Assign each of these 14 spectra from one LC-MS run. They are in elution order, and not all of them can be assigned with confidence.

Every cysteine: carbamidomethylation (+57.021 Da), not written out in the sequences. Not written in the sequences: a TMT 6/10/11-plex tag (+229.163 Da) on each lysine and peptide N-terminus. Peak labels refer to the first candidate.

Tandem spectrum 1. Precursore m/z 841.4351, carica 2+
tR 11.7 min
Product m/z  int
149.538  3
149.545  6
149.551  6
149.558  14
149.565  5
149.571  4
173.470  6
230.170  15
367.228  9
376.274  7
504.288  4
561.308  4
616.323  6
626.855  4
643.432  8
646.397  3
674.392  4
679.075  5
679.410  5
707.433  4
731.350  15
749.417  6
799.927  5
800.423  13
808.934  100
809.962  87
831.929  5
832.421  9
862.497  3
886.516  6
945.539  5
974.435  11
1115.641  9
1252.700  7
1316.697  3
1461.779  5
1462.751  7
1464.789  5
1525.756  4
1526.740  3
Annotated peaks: 376.274 = y1+; 707.433 = y4+; 616.323 = b3+; 731.350 = b4+; 974.435 = b7+; 643.432 = y4-CH4SO+; 886.516 = y7-CH4SO+; 808.934 = parent-CH4SO++; 831.929 = parent-H2O++; 832.421 = parent-NH3++; 230.170 = tag ion
Interpretation: RDDDAGDALM(ox)K isolated at M+1 55%

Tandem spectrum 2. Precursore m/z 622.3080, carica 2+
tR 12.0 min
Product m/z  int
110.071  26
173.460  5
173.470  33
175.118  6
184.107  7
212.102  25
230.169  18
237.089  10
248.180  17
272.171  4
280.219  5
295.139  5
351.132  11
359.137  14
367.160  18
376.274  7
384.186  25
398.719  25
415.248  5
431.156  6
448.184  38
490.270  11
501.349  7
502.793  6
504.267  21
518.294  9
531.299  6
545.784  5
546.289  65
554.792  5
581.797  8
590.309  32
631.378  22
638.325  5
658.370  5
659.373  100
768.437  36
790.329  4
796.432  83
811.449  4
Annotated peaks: 237.089 = y2+; 351.132 = y3+; 448.184 = y4+; 415.248 = b3+; 546.289 = b4+; 659.373 = b5+; 796.432 = b6+; 398.719 = b6++; 504.267 = b8++; 384.186 = y4-CH4SO+; 431.156 = y4-NH3+; 518.294 = a4+; 631.378 = a5+; 768.437 = a6+; 590.309 = parent-CH4SO++; 184.107 = internal PN-CO; 212.102 = internal PN; 359.137 = internal PNM(ox); 110.071 = imm H; 230.169 = tag ion
Interpretation: GAGMIHPNM(ox)A 99%

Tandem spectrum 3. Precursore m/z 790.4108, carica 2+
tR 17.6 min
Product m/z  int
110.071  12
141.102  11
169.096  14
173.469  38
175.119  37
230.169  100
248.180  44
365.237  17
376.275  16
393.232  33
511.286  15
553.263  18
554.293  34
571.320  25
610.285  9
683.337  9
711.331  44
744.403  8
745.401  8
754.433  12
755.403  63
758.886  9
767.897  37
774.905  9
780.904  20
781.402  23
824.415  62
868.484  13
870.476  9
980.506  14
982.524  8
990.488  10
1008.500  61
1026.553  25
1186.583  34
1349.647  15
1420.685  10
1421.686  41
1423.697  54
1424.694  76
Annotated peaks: 175.119 = y1+; 571.320 = y5+; 755.403 = y7+; 868.484 = y8+; 1026.553 = y10+; 1186.583 = y11+; 393.232 = b1+; 553.263 = b2+; 610.285 = b3+; 711.331 = b4+; 824.415 = b5+; 1008.500 = b7+; 554.293 = y5-NH3+; 990.488 = b7-H2O+; 365.237 = a1+; 683.337 = a4+; 980.506 = a7+; 780.904 = parent-H2O++; 781.402 = parent-NH3++; 230.169 = tag ion
Interpretation: YCGTLPSPPTTR isolated at M+1 99%

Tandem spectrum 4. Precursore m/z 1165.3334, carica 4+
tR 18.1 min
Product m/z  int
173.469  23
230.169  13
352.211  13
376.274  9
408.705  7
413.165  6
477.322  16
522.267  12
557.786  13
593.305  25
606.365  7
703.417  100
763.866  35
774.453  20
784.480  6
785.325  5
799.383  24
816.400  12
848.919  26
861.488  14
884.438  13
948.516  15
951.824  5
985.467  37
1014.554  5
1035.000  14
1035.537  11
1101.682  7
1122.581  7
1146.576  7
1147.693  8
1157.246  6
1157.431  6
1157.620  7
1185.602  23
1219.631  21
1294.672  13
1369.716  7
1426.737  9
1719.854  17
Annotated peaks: 376.274 = y1+; 477.322 = y2+; 606.365 = y3+; 703.417 = y4+; 352.211 = y4++; 774.453 = y5+; 861.488 = y6+; 948.516 = y7+; 1122.581 = y9+; 1219.631 = y10+; 816.400 = b5+; 408.705 = b5++; 522.267 = b7++; 557.786 = b8++; 1185.602 = b9+; 593.305 = b9++; 763.866 = b12++; 799.383 = b13++; 848.919 = b14++; 884.438 = b15++; 985.467 = b17++; 1035.000 = b18++; 1426.737 = b23++; 1719.854 = b29++; 413.165 = internal APED; 784.480 = internal PLKSE; 230.169 = tag ion
Interpretation: RGEEDVQAAPEDAVASDVPLKSEPDTSAN(deam)PSSSSAPETK isolated at M+1 70%; else RGEEDVQAAPEDAVASDVPLKSEPDTSANPSSSSAPETK isolated at M+2 20%

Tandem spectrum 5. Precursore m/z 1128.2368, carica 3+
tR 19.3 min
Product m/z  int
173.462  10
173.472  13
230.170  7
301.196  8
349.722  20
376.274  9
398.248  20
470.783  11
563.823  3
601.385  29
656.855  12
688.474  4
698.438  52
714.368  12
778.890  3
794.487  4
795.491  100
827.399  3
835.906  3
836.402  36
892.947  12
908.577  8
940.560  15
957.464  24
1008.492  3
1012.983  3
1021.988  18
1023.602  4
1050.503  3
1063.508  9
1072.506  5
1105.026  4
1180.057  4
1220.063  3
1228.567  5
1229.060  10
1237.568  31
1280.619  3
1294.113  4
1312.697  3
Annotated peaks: 376.274 = y1+; 601.385 = y3+; 301.196 = y3++; 698.438 = y4+; 349.722 = y4++; 795.491 = y5+; 398.248 = y5++; 908.577 = y6+; 1023.602 = y7+; 688.474 = b2+; 940.560 = b4+; 470.783 = b4++; 563.823 = b5++; 1312.697 = b7+; 656.855 = b7++; 714.368 = b8++; 778.890 = b9++; 836.402 = b10++; 892.947 = b11++; 957.464 = b12++; 1021.988 = b13++; 1072.506 = b14++; 1180.057 = b16++; 1237.568 = b17++; 1294.113 = b18++; 827.399 = b10-H2O++; 1012.983 = b13-H2O++; 1063.508 = b14-H2O++; 1228.567 = b17-H2O++; 1229.060 = b17-NH3++; 230.170 = tag ion
Interpretation: TKHDWADDEDIEETTNDLPPPQK isolated at M+1 99%

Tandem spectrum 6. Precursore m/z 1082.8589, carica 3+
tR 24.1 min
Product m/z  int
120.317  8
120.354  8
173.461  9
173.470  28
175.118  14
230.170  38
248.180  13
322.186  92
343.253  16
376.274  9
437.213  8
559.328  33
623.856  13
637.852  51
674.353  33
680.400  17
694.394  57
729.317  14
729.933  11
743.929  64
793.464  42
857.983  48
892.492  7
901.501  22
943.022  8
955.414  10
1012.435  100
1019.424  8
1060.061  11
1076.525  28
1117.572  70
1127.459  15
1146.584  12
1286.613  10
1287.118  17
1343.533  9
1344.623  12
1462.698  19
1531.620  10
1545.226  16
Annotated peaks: 175.118 = y1+; 322.186 = y2+; 437.213 = y3+; 729.317 = y5+; 955.414 = y7+; 1012.435 = y8+; 1127.459 = y9+; 1343.533 = y11+; 1531.620 = y13+; 1286.613 = y20++; 343.253 = b1+; 559.328 = b3+; 674.353 = b4+; 637.852 = b7++; 694.394 = b8++; 743.929 = b9++; 793.464 = b10++; 857.983 = b11++; 901.501 = b12++; 1060.061 = b15++; 1117.572 = b16++; 1462.698 = b22++; 892.492 = b12-H2O++; 943.022 = b13-H2O++; 1076.525 = parent-H2O+++; 230.170 = tag ion; 1287.118 = y20++ isotope
Interpretation: LTDDNKEIVVESTSEDGPEYEDFR isolated at M+1 99%

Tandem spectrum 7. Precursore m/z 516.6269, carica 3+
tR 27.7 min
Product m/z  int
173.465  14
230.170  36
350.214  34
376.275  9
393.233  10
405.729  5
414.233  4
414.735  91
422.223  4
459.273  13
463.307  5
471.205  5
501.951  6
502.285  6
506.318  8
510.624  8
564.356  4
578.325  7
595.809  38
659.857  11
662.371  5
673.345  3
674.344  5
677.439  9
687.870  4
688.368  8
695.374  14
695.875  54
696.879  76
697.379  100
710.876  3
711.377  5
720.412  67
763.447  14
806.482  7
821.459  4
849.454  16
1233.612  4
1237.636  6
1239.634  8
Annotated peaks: 376.275 = y1+; 463.307 = y2+; 564.356 = y3+; 677.439 = y4+; 414.735 = y5++; 578.325 = y8++; 393.233 = b1+; 506.318 = b2+; 720.412 = b4+; 405.729 = y5-H2O++; 510.624 = parent-H2O+++; 230.170 = tag ion
Interpretation: YIVDELTSK and a sodium ion in place of a proton (+21.982 Da), position not fixed by the fragments 90%

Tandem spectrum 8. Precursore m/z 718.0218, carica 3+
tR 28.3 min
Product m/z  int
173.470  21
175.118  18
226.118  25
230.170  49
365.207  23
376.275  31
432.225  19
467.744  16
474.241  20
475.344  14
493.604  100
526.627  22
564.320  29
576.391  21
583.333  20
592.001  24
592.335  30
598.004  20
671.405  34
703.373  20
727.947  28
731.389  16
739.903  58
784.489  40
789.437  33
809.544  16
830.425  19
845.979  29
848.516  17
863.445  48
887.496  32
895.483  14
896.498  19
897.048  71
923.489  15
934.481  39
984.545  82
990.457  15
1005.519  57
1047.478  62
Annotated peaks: 175.118 = y1+; 474.241 = y4+; 830.425 = y7+; 990.457 = y8+; 1047.478 = y9+; 863.445 = b7+; 934.481 = b8+; 1005.519 = b9+; 731.389 = b5-H2O+; 230.170 = tag ion
Interpretation: IFDGSGGAAVGCLGWGNQR isolated at M+1 90%

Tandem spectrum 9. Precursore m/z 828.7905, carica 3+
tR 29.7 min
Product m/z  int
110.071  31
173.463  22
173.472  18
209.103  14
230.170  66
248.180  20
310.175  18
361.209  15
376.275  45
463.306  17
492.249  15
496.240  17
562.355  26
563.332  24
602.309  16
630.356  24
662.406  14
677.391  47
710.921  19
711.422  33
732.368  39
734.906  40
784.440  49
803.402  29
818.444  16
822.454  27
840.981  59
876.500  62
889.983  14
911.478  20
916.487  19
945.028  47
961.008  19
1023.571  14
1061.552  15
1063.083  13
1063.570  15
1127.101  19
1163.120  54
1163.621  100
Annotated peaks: 376.275 = y1+; 562.355 = y2+; 1063.570 = y6+; 710.921 = y7++; 361.209 = b1+; 492.249 = b2+; 818.444 = b5+; 230.170 = tag ion; 711.422 = y7++ isotope
Interpretation: MMLVNQDKESWVWK isolated at M+3 60%; else MMLVNQ(deam)DKESWVWK isolated at M+2 25%

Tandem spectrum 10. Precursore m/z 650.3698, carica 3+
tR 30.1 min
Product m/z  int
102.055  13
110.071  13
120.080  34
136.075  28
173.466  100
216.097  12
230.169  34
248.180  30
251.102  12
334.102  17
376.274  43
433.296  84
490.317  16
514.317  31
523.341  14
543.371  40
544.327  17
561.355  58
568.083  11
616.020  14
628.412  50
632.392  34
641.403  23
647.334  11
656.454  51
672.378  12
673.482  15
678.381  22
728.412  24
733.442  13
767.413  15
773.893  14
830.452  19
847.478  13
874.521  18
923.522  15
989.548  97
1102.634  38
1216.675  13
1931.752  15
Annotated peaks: 376.274 = y1+; 433.296 = y2+; 561.355 = y3+; 632.392 = y4+; 733.442 = y5+; 847.478 = y6+; 647.334 = y9++; 543.371 = b3+; 656.454 = b4+; 874.521 = b5+; 989.548 = b6+; 1102.634 = b7+; 1216.675 = b8+; 544.327 = y3-NH3+; 830.452 = y6-NH3+; 216.097 = internal NT; 334.102 = internal W(diox)D; 230.169 = tag ion
Interpretation: TVLLW(diox)DLNTAQGK 90%

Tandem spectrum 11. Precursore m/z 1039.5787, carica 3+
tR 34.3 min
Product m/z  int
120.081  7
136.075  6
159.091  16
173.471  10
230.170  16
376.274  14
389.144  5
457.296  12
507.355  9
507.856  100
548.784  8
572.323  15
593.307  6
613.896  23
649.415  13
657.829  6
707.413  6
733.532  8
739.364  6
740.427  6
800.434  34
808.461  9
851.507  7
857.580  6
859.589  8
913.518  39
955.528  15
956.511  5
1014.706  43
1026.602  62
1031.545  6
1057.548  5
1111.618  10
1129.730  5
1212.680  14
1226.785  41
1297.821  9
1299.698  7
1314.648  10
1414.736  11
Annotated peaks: 376.274 = y1+; 733.532 = y2+; 1014.706 = y5+; 507.856 = y5++; 1129.730 = y6+; 1226.785 = y7+; 613.896 = y7++; 1297.821 = y8+; 649.415 = y8++; 457.296 = b2+; 572.323 = b3+; 800.434 = b5+; 913.518 = b6+; 1026.602 = b7+; 1212.680 = b8+; 1414.736 = b10+; 389.144 = internal WSD; 120.081 = imm F; 159.091 = imm W; 230.170 = tag ion
Interpretation: LNDIDLIWSDFQEAPDPALKK isolated at M+1 99%

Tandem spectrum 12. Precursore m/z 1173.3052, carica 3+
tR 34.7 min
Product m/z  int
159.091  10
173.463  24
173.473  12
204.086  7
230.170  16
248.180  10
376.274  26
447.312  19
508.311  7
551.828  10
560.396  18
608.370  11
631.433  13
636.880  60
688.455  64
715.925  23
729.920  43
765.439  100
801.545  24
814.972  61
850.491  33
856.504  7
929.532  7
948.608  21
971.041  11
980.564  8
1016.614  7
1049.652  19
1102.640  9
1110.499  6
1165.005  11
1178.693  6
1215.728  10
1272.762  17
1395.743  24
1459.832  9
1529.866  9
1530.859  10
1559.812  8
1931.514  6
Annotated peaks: 376.274 = y1+; 447.312 = y2+; 560.396 = y3+; 631.433 = y4+; 688.455 = y5+; 801.545 = y6+; 948.608 = y7+; 1049.652 = y8+; 1178.693 = y9+; 1395.743 = y11+; 508.311 = b5++; 1102.640 = b6+; 551.828 = b6++; 1215.728 = b7+; 608.370 = b7++; 1272.762 = b8+; 636.880 = b8++; 729.920 = b9++; 1529.866 = b10+; 765.439 = b10++; 814.972 = b11++; 850.491 = b12++; 929.532 = b14++; 971.041 = b15-H2O++; 159.091 = imm W; 230.170 = tag ion; 1530.859 = b10+ isotope
Interpretation: KGELESLGWAVATGTYGCETFIGALAK isolated at M+1 99%

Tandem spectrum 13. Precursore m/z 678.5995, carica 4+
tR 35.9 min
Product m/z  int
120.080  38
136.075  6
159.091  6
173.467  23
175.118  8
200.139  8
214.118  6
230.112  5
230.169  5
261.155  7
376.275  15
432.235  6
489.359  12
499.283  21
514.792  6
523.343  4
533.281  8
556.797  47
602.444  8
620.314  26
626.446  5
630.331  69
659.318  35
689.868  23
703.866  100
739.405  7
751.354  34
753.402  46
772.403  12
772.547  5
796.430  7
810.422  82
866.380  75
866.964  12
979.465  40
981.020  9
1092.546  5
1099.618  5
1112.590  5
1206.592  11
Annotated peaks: 175.118 = y1+; 432.235 = y3+; 533.281 = y4+; 620.314 = y5+; 751.354 = y6+; 866.380 = y7+; 979.465 = y8+; 1092.546 = y9+; 1206.592 = y10+; 499.283 = b7++; 1112.590 = b8+; 556.797 = b8++; 630.331 = b9++; 703.866 = b10++; 753.402 = b11++; 810.422 = b12++; 866.964 = b13++; 981.020 = b15++; 214.118 = internal VN; 120.080 = imm F; 159.091 = imm W; 230.169 = tag ion
Interpretation: RPGQLTN(deam)DFFVNLLDMSTAWR 75%; else RPGQ(deam)LTNDFFVNLLDMSTAWR 15%

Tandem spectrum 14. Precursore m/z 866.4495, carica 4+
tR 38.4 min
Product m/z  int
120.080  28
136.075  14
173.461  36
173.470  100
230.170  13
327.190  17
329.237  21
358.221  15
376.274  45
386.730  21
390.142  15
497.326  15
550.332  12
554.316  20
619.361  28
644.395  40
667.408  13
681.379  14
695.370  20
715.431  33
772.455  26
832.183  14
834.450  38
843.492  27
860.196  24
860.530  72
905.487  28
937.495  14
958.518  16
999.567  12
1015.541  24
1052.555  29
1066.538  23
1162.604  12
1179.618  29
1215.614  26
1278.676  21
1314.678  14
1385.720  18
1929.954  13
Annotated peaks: 376.274 = y1+; 619.361 = y3+; 834.450 = y5+; 905.487 = y6+; 1052.555 = y7+; 1215.614 = y8+; 1314.678 = y9+; 1385.720 = y10+; 329.237 = b1+; 497.326 = b3+; 644.395 = b4+; 715.431 = b5+; 772.455 = b6+; 843.492 = b7+; 958.518 = b8+; 1015.541 = b9+; 1162.604 = b10+; 120.080 = imm F; 136.075 = imm Y; 230.170 = tag ion
Interpretation: VPAFAGADGFNLTECIAIAVYFASQNEK isolated at M+1 98%

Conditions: Source species: Thermochaetoides thermophila. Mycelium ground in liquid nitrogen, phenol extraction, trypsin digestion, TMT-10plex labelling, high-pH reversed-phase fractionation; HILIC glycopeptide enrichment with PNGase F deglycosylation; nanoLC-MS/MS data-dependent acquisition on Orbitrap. Protease for the digest: trypsin. The spectra come from Q Exactive Plus, and fragmentation was by HCD.